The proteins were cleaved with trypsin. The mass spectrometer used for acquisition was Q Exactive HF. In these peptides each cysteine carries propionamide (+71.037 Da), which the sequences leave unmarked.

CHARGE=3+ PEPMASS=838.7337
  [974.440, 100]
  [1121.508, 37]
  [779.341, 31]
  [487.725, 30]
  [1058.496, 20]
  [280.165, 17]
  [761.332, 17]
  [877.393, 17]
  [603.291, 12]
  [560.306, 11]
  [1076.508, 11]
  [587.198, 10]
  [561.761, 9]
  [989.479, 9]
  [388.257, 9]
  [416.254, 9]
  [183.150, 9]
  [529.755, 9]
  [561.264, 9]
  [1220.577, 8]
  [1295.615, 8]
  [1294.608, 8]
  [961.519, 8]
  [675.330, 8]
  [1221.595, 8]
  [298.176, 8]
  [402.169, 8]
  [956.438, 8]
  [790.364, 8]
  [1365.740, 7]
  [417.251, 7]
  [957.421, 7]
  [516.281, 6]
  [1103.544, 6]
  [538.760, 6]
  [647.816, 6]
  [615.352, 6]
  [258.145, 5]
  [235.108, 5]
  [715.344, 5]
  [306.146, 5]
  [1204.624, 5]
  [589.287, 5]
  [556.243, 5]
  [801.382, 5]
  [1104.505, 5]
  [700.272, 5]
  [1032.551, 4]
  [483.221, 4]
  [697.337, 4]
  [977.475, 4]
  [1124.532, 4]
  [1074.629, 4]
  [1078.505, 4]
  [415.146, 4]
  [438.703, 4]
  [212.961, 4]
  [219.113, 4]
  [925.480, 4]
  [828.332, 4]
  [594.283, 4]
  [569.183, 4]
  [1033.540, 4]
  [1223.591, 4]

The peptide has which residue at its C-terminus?
Lysine, symbol K.

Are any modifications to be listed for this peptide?
Yes (oxidation on M4 and oxidation on M6).

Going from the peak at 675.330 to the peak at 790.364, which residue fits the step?
gap=115.034; residue=aspartate (D); residue mass=115.027

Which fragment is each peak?
y3+	388.257
y5+	560.306
y6+	675.330
y7+	790.364
y8+	877.393
y9+	974.440
y9++	487.725
y10+	1121.508
y10++	561.264
y11+	1220.577
b8+	779.341
b10+	989.479
b11+	1076.508
b12+	1223.591
b13+	1294.608
y2-NH3+	258.145
y9-H2O+	956.438
y9-NH3+	957.421
b8-CH4SO+	715.344
b8-H2O+	761.332
b10-CH4SO+	925.480
b11-H2O+	1058.496
internal FA	219.113
internal SF	235.108
internal TVP-H2O	280.165
internal TVP	298.176
internal SFA	306.146
internal PSDD	415.146
internal PISFA	516.281
internal PSDDGD	587.198
internal PISFAV	615.352
y10++ 13C	561.761
b13+ 13C	1295.615

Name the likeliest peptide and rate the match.
GLGM(ox)GM(ox)TVPISFAVFPSDDGDLQK, 99%